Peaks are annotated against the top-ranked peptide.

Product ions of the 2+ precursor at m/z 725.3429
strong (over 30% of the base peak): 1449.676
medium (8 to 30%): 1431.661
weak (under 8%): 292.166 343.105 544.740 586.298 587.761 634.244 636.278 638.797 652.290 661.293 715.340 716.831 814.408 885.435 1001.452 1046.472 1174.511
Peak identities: 586.298 y6 | 715.340 y7 +E | 814.408 y8 +V | 885.435 y9 +A | 1174.511 y11 +EC[Carbamidomethyl] | 587.761 y11^2 | 661.293 y12^2 +F | 636.278 b5 | 1001.452 b8 +VEH | 544.740 b9^2 +S | 652.290 b12^2 +AGS | 716.831 prec-17^2 | 1449.676 prec
ID: KFEC[Carbamidomethyl]AVEHSAGSK - confident
Theoretical neutral mass: 1448.6718 Da
Error: -0.4 ppm
Bonds covered: 9 of 12
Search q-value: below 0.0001
Order taken from the database: E3-C4, A10-S12

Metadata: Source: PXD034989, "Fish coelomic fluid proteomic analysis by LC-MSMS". The proteins were cleaved with trypsin. The mass spectrometer was timsTOF Pro.